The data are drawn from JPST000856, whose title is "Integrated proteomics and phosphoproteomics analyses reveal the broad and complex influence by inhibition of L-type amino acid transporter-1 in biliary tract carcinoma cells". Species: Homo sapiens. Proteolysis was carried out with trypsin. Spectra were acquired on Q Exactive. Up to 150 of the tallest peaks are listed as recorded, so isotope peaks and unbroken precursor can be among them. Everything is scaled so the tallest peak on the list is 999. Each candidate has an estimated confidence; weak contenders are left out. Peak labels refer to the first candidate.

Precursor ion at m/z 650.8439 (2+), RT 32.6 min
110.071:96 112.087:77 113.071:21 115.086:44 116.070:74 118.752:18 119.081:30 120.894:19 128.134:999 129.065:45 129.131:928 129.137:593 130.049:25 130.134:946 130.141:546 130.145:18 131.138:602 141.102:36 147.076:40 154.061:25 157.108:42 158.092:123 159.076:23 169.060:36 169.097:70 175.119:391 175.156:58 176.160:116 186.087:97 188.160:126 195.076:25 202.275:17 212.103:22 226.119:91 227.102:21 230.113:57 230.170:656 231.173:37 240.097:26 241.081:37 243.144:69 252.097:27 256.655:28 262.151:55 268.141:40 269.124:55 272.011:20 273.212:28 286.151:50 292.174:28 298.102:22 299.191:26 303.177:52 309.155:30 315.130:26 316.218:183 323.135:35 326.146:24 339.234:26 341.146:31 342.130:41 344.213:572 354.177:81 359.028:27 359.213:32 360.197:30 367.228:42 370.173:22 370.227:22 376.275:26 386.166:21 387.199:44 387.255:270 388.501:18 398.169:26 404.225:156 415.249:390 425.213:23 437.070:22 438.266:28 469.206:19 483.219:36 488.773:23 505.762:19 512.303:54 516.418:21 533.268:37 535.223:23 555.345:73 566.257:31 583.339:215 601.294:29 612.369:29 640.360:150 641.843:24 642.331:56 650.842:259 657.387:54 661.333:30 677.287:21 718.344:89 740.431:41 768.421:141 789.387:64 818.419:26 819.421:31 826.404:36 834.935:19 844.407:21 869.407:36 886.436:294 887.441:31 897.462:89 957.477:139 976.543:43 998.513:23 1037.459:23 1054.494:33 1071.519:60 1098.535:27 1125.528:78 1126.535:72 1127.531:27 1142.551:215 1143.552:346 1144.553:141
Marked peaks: 112.087 imm R-NH3, 128.134 reporter ion, 129.065 int. AG, 129.131 reporter ion, 129.137 reporter ion, 130.134 reporter ion, 130.141 reporter ion, 130.145 reporter ion, 131.138 reporter ion, 141.102 int. AP-CO, 157.108 y(1)-H2O, 158.092 y(1)-NH3, 169.097 int. AP, 175.119 y(1), 186.087 int. GQ, 212.103 int. TQ-H2O, 226.119 int. PAG, 230.113 int. TQ, 230.170 intact tag, 231.173 intact tag isotope, 286.151 y(2)-NH3, 303.177 y(2), 315.130 int. GQE, 316.218 a(1), 344.213 b(1), 354.177 int. PAGQ, 386.166 int. AGQE, 387.199 y(3)-NH3, 387.255 a(2), 404.225 y(3), 415.249 b(2), 483.219 int. PAGQE, 512.303 b(3), 533.268 y(4), 555.345 a(4), 583.339 b(4), 612.369 a(5), 640.360 b(5), 641.843 precursor-H2O²⁺, 642.331 precursor-NH3²⁺, 650.842 precursor²⁺, 718.344 y(6), 768.421 b(6), 789.387 y(7), 869.407 y(8)-NH3, 886.436 y(8), 887.441 y(8) isotope, 897.462 b(7), 957.477 y(9), 998.513 b(8)
Peptide call: (+229.16)-NAPAGQETQR, probability 99%
Modifications: a TMT 6/10/11-plex tag on the N-terminus | Chemical formula: C50[13C]4H90N17[15N]O19 | Theoretical neutral mass: 1299.6734 Da | Precursor mass error: -0.1 ppm | Intensity explained: 75% | Bond coverage: 9 of 9 | Protein match: RecQ-like DNA helicase BLM (BLM, P54132) | Protein's organism: Homo sapiens | Measured neutral mass: 1299.673 Da | Residues whose order the peaks leave open: none